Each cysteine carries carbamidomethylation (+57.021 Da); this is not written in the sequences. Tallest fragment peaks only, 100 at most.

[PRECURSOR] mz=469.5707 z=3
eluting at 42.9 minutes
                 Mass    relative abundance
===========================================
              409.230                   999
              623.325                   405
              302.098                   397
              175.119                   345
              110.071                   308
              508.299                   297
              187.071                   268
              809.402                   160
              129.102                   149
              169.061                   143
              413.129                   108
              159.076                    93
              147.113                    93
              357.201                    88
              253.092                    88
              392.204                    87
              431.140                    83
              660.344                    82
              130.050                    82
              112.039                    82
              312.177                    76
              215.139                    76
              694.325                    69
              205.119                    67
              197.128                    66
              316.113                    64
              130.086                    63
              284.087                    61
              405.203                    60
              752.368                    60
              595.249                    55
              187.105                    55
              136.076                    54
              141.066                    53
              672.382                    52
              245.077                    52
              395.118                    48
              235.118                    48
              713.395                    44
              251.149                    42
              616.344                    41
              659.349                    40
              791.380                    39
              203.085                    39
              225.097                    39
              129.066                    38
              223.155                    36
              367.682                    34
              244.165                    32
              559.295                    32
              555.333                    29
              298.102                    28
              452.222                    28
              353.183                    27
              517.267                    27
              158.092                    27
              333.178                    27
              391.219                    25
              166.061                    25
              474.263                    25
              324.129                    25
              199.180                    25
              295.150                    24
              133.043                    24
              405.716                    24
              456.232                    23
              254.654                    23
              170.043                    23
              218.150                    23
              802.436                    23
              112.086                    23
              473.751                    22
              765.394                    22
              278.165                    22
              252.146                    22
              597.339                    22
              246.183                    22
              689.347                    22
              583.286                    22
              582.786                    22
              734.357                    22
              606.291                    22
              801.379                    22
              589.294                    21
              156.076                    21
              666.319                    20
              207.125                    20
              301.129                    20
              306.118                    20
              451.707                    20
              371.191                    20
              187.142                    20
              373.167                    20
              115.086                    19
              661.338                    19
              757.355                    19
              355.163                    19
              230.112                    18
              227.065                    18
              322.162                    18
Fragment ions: 175.119 y1, 559.295 y4, 672.382 y5, 473.751 y7(2+), 517.267 y8(2+), 582.786 y9(2+), 158.092 y1-NH3, 215.139 a2, 110.071 imm H, 112.086 imm R-NH3, 583.286 y9(2+) isotope
ID: ELMSHHLQQQR (good, 90%)
Elemental formula: C58H95N21O18S
Calculated mass: 1405.6885 Da
Error: +1.3 ppm
Intensity explained: 14%
Backbone bonds with an ion: 6 of 10
Source protein: Nuclear receptor coactivator 3 (Ncoa3, O09000)
Location: 1231-1241
Organism: Mus musculus
Precursor neutral mass: 1405.690 Da

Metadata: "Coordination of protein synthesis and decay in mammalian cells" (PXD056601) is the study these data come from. Taxon: Mus musculus. The digest was prepared with trypsin. The mass spectrometer used was Orbitrap Exploris 480, with HCD as the fragmentation method.